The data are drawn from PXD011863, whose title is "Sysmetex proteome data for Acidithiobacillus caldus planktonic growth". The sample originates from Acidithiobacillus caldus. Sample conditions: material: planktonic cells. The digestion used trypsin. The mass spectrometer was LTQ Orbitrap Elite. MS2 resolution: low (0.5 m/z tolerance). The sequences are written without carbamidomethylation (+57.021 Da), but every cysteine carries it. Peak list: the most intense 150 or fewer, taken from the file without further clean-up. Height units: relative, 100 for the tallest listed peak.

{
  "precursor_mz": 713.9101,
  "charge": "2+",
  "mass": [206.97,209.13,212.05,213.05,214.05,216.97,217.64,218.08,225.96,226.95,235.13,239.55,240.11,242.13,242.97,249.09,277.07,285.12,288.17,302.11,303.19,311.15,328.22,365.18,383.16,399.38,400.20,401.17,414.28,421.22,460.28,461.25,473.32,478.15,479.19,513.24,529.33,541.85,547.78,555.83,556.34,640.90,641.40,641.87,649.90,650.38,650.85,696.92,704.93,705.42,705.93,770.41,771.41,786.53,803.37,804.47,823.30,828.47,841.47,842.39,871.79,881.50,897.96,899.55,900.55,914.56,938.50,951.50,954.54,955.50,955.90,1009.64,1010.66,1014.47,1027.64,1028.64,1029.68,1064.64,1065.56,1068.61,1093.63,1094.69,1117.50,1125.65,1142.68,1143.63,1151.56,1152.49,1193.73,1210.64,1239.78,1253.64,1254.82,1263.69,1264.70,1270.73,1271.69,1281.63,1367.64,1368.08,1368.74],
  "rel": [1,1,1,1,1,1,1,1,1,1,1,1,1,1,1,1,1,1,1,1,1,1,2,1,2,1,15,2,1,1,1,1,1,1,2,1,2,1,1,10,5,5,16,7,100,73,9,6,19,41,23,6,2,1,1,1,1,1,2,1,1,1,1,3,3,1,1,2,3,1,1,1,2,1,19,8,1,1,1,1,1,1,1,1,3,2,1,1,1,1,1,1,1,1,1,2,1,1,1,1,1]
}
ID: RQDLQEAIRVAK
Assignment confidence: confident
Mods: none; Elemental formula: C60H107N21O19; Monoisotopic mass: 1425.8052 Da; Error: +0.3 ppm; Explained intensity: 27%; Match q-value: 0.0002; Protein: YtxH domain-containing protein (BAE27_05645, A0A1E7YVF9); Protein positions: 81-92; Taxon: Acidithiobacillus caldus; Precursor neutral mass: 1425.806 Da
Ions assigned: b3 (400.20), b3 M+1 (401.17), b9++ (555.83), b11++ (640.90), b5 (641.40), p-H2O++ (704.93), b6 (770.41), b6 M+1 (771.41), b7 (841.47), b7 M+1 (842.39), b8 (954.54), b8 M+1 (955.50), y9 (1027.64), y9 M+1 (1028.64), y10 (1142.68), y10 M+1 (1143.63), y11 (1270.73), y11 M+1 (1271.69)